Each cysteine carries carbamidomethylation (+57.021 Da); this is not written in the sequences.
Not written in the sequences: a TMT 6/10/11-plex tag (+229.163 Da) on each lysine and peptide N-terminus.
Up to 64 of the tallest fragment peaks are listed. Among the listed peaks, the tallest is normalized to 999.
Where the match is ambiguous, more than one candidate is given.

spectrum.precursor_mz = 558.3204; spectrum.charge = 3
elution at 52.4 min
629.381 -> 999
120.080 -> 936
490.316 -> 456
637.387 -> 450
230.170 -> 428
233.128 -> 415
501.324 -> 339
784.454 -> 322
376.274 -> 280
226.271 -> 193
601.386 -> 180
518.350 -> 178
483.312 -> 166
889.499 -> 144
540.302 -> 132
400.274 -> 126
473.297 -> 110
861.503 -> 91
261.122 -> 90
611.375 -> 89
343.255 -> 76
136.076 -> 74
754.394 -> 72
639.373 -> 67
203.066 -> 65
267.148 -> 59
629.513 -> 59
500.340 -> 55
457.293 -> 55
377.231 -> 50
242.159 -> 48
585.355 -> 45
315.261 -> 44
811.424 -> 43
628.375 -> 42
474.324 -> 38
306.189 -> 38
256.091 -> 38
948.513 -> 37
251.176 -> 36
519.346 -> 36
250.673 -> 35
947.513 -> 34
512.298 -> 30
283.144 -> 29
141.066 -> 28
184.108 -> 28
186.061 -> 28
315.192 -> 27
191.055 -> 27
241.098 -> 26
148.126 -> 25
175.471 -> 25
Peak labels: 120.080 [immonium F], 136.076 [immonium Y], 230.170 [intact tag], 233.128 [int(PY-CO)], 261.122 [int(PY)], 315.261 [a1], 343.255 [b1], 376.274 [y1], 400.274 [b2], 473.297 [y2-NH3], 483.312 [b3-H2O], 490.316 [y2], 501.324 [b3], 601.386 [a4], 611.375 [b4-H2O], 629.381 [b4], 637.387 [y3], 784.454 [y4], 861.503 [a6], 889.499 [b6], 947.513 [y5], 948.513 [y5 13C]
Potential peptides:
* LGTQPYFFNK (almost certain)
Molecular formula: C75[13C]8H123N15[15N]2O19 | Calculated monoisotopic mass: 1671.9390 Da | Mass error: +0.2 ppm | Cleavages seen: 9 of 9 | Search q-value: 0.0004 | Protein: Metaxin-2 (MTX2, O75431) | Protein positions: 197-206 | Precursor neutral mass: 1671.939 Da | Order not fixed by the main ion series: none

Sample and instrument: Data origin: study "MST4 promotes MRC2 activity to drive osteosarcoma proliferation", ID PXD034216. The sample originates from Homo sapiens. Experimental condition: strain: SaOS-2; material: osteosarcoma cells; tmt mix: MST4 overexpression and empty vector control, three replicates each. The sample was digested using trypsin. Spectra from Orbitrap Fusion, fragmentation method HCD.